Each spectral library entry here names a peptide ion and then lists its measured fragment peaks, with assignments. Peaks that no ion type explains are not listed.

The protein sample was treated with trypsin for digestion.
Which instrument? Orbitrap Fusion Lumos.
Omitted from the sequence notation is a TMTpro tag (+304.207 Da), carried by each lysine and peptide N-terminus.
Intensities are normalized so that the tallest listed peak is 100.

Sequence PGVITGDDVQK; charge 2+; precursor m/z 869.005
  305.214 [44] <whole tag>
  451.319 [64] <y1>
  459.289 [45] <b2>
  530.360 [61] <a3>
  558.357 [100] <b3>
  579.376 [41] <y2>
  671.443 [60] <b4>
  678.446 [56] <y3>
  772.485 [41] <b5>
  793.474 [39] <y4>
  829.508 [12] <b6>
  860.004 [13] <precursor-H2O²⁺>
  860.488 [11] <precursor-NH3²⁺>
  908.499 [17] <y5>
  944.540 [38] <b7>
  965.520 [36] <y6>
  1059.559 [44] <b8>
  1066.569 [66] <y7>
  1158.632 [36] <b9>
  1179.653 [50] <y8>
  1286.693 [33] <b10>
Reliability: 99%

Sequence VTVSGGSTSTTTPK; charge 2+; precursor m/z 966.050
  305.213 [9] <whole tag>
  376.288 [15] <a1>
  404.282 [29] <b1>
  451.320 [9] <y1>
  505.329 [22] <b2>
  548.372 [100] <y2>
  586.388 [6] <b3-H2O>
  604.399 [24] <b3>
  649.418 [15] <y3>
  691.428 [11] <b4>
  750.465 [11] <y4>
  805.471 [8] <b6>
  851.511 [6] <y5>
  892.502 [7] <b7>
  938.549 [10] <y6>
  957.051 [8] <precursor-H2O²⁺>
  993.558 [7] <b8>
  1080.590 [7] <b9>
  1181.619 [5] <b10>
  1183.641 [5] <y9>
  1240.662 [8] <y10>
  1264.666 [6] <b11-H2O>
  1282.680 [14] <b11>
  1327.696 [10] <y11>
  1365.720 [10] <b12-H2O>
  1383.727 [16] <b12>
  1426.770 [6] <y12>
  1527.814 [12] <y13>
Reliability: 99%

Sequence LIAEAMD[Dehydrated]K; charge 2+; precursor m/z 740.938
  305.214 [21] <whole tag>
  390.302 [31] <a1>
  418.298 [100] <b1>
  451.319 [10] <y1>
  531.381 [56] <b2>
  602.414 [24] <b3>
  679.373 [32] <y3>
  731.454 [36] <b4>
  750.412 [30] <y4>
  802.495 [29] <b5>
  879.456 [23] <y5>
  933.539 [11] <b6>
  950.494 [43] <y6>
  1063.576 [36] <y7>
Reliability: 90%

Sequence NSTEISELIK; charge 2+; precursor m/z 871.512
  305.214 [19] <whole tag>
  419.255 [21] <b1>
  451.318 [100] <y1>
  506.286 [15] <b2>
  564.403 [41] <y2>
  607.334 [10] <b3>
  677.488 [26] <y3>
  736.375 [51] <b4>
  806.530 [19] <y4>
  849.460 [44] <b5>
  862.502 [18] <precursor-H2O²⁺>
  893.560 [41] <y5>
  936.495 [19] <b6>
  1006.643 [15] <y6>
  1047.526 [14] <b7-H2O>
  1065.532 [53] <b7>
  1135.687 [11] <y7>
  1178.616 [81] <b8>
  1236.737 [8] <y8>
  1291.706 [31] <b9>
  1323.768 [17] <y9>
Reliability: 99%

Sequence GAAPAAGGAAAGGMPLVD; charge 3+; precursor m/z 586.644
  200.103 [4] <int(AAG)>
  233.113 [14] <y2>
  257.125 [4] <int(AAGG)>
  297.155 [5] <int(PAAG)>
  305.214 [11] <whole tag>
  310.213 [12] <int(PLV)>
  354.176 [5] <int(PAAGG)>
  433.273 [27] <b2>
  443.249 [19] <y4>
  504.309 [100] <b3>
  644.406 [4] <a5>
  672.399 [54] <b5>
  743.436 [12] <b6>
  800.456 [8] <b7>
  857.481 [8] <b8>
  928.519 [9] <b9>
  999.547 [4] <b10>
Reliability: 99%